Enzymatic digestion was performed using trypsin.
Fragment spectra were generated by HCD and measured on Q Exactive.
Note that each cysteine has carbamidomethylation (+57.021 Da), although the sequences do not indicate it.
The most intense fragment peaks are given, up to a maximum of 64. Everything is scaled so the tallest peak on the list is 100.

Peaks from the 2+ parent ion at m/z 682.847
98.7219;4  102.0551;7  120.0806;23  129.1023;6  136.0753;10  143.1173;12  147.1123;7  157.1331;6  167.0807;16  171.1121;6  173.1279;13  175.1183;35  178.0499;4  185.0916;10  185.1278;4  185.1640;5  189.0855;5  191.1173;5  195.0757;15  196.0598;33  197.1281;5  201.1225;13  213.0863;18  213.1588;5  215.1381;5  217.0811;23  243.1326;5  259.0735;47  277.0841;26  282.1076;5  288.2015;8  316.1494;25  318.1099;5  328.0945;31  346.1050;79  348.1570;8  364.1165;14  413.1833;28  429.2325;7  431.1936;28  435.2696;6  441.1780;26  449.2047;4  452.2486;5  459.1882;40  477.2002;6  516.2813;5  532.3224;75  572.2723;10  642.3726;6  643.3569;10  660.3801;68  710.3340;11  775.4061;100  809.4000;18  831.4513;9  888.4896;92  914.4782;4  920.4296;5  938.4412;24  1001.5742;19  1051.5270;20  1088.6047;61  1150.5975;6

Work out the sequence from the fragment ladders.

Precursor m/z 682.847, charge 2+, neutral mass 1363.679 Da.

y series, C-terminal residue first, counted from water plus a proton (19.018):
y1 175.1183: +156.1005 = R
y2 288.2015: +113.0832 = L/I
y3 435.2696: +147.0681 = F
y4 532.3224: +97.0528 = P
y5 660.3801: +128.0577 = Q
y6 775.4061: +115.0260 = D
y7 888.4896: +113.0835 = L/I
y8 1001.5742: +113.0846 = L/I
y9 1088.6047: +87.0305 = S
Mass difference, last y ion to MH+: 276.08 = possibly E + M(+15.99)

From a start of one proton (1.007), the b ions read from the N-terminal end:
b2 277.0841: +276.0768 = possibly E + M(+15.99)
b3 364.1165: +87.0324 = S
b4 477.2002: +113.0837 = L/I

That gives <gap 276.0768>SLLDQPFLR; these steps do not settle the rest. Any L could be I.

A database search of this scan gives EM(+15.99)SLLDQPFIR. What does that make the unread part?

276.0768 = EM(+15.99) (calculated 276.078)
Whole peptide: calculated 1363.681 Da, measured 1363.679.

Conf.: confident, 99%
Ions assigned:
102.0551 a1
120.0806 Imm-F
173.1279 internal SL-CO
175.1183 y1
201.1225 internal SL
213.0863 b2-CH4SO
259.0735 b2-H2O
277.0841 b2
288.2015 y2
346.1050 b3-H2O
348.1570 internal M(+15.99)SL
364.1165 b3
429.2325 internal SLLD
435.2696 y3
449.2047 a4
459.1882 b4-H2O
477.2002 b4
532.3224 y4
572.2723 b5-H2O
643.3569 y5-NH3
660.3801 y5
775.4061 y6
888.4896 y7
1001.5742 y8
1088.6047 y9